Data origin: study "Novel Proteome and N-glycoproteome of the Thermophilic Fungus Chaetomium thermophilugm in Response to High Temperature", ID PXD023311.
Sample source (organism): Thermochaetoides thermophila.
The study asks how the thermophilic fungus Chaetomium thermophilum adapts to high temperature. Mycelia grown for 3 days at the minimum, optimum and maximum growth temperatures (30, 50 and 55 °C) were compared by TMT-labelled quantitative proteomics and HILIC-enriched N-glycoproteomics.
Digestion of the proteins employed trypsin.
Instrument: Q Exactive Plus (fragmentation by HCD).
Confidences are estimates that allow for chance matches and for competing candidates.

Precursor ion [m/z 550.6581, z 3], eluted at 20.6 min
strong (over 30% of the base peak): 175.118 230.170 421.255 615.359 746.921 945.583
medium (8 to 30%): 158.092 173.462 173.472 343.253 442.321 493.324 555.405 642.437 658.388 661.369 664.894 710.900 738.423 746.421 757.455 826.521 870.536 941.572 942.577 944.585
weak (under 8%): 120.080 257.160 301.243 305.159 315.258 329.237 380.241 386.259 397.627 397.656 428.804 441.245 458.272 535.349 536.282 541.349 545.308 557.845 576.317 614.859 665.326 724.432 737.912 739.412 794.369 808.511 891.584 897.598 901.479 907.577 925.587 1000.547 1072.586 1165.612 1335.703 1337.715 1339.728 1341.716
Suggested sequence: (tmt)-VGLK(tmt)EEDVFR
P(correct): 99%
Next best: none close
Modifications: a TMT 6/10/11-plex tag on the N-terminus and a TMT 6/10/11-plex tag on K4
Chemical formula: C69[13C]8H126N16[15N]2O21
Calculated monoisotopic mass: 1648.9554 Da
Precursor mass error: -1.8 ppm
Share of listed intensity explained: 42%
Protein: Uncharacterized protein (CTHT_0071690, G0SFQ1)
Marked peaks: 120.080 is imm F | 158.092 is y1-NH3+ | 175.118 is y1+ | 230.170 is whole tag | 301.243 is a1+ | 305.159 is y2-NH3+ | 329.237 is b1+ | 386.259 is b2+ | 421.255 is y3+ | 428.804 is b4++ | 441.245 is y9+++ | 493.324 is b5++ | 536.282 is y4+ | 557.845 is b6++ | 576.317 is y7++ | 615.359 is b7++ | 661.369 is y9++ | 664.894 is b8++ | 665.326 is y5+ | 738.423 is b9++ | 794.369 is y6+